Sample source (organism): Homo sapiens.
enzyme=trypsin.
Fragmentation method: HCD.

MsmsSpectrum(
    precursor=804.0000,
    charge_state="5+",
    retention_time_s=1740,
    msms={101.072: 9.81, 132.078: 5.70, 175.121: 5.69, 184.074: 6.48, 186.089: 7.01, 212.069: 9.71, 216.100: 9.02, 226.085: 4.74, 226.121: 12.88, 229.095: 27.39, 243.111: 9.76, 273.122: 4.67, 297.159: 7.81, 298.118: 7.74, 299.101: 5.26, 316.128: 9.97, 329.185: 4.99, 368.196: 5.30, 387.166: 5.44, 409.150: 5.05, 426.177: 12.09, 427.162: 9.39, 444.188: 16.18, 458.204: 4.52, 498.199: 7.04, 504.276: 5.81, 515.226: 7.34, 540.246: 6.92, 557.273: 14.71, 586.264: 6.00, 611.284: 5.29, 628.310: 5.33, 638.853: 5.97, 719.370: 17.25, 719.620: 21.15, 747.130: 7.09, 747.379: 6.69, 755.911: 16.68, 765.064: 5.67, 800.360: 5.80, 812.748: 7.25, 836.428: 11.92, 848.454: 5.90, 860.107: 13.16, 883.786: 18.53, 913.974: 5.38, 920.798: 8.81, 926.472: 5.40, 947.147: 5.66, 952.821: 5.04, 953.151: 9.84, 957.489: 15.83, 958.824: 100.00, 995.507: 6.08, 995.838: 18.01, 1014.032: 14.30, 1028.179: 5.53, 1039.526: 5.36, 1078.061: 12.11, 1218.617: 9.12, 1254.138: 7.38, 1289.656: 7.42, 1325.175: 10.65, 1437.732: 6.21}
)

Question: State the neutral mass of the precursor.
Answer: M = (m/z − 1.00728) × 5 = 4014.964 Da.

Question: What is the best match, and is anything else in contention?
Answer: NNSQIASGQNQPQAAAGSHQLSMGQPHNAAGPSPHTLRR
How sure: very high

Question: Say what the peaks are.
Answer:
m/z 101.072: imm. Q
m/z 175.121: y1
m/z 186.089: GQ internal
m/z 212.069: b2-NH3
m/z 216.100: SQ internal
m/z 226.121: QP internal
m/z 229.095: b2
m/z 243.111: QN internal
m/z 273.122: SGQ internal
m/z 297.159: PQA internal
m/z 298.118: b3-H2O
m/z 299.101: b3-NH3
m/z 316.128: b3
m/z 329.185: SQI internal
m/z 368.196: PQAA internal
m/z 387.166: SGQN internal
m/z 426.177: b4-H2O
m/z 427.162: b4-NH3
m/z 444.188: b4
m/z 504.276: y14^3+
m/z 540.246: b5-NH3
m/z 557.273: b5
m/z 611.284: b6-NH3
m/z 628.310: b6
m/z 638.853: y12^2+
m/z 755.911: y14^2+
m/z 812.748: y23^3+
m/z 836.428: y24^3+
m/z 848.454: y16^2+
m/z 860.107: y25^3+
m/z 883.786: y26^3+
m/z 913.974: y17^2+
m/z 926.472: y27^3+
m/z 957.489: y18^2+
m/z 958.824: y28^3+
m/z 1014.032: y19^2+
m/z 1039.526: y30^3+
m/z 1078.061: y20^2+
m/z 1218.617: y23^2+
m/z 1254.138: y24^2+
m/z 1289.656: y25^2+
m/z 1325.175: y26^2+
m/z 1437.732: y28^2+

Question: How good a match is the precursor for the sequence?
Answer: Referenced to the computed m/z of 803.9938, the error is +7.7 ppm.